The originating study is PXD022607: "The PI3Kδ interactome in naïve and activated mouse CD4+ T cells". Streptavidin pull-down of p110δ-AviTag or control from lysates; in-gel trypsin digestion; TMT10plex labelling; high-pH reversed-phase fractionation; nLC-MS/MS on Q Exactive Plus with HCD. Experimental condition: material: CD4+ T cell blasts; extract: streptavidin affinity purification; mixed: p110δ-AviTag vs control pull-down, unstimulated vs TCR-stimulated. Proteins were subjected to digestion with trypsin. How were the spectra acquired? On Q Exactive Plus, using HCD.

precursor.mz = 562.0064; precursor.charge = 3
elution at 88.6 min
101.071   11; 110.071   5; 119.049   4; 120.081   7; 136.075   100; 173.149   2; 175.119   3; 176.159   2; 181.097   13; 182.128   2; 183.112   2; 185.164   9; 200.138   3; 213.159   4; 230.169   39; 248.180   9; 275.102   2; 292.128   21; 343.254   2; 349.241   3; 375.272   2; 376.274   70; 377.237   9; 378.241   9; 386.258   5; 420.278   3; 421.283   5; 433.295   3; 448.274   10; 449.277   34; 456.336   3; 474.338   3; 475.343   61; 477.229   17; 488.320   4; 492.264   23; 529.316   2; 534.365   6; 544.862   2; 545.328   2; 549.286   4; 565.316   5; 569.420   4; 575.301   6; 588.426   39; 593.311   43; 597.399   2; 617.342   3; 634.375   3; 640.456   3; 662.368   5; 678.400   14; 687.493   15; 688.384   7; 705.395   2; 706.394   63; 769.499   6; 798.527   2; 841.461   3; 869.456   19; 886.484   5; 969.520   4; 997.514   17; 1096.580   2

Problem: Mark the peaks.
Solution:
376.274 y1
475.343 y2
588.426 y3
687.493 y4
377.237 b1
492.264 b2
593.311 b3
706.394 b4
869.456 b5
997.514 b6
1096.580 b7
798.527 y5-NH3
575.301 b3-H2O
688.384 b4-H2O
349.241 a1
565.316 a3
678.400 a4
841.461 a5
969.520 a6
185.164 internal VL-CO
213.159 internal VL
292.128 internal YQ
101.071 immonium Q
120.081 immonium F
136.075 immonium Y
230.169 whole tag

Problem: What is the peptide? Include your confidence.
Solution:
1. (+229.16)-FDTIYQVLVK(+229.16) [confident, 99%]

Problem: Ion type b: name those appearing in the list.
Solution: b1, b2, b3, b4, b5, b6 and b7.

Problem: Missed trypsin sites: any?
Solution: No missed sites.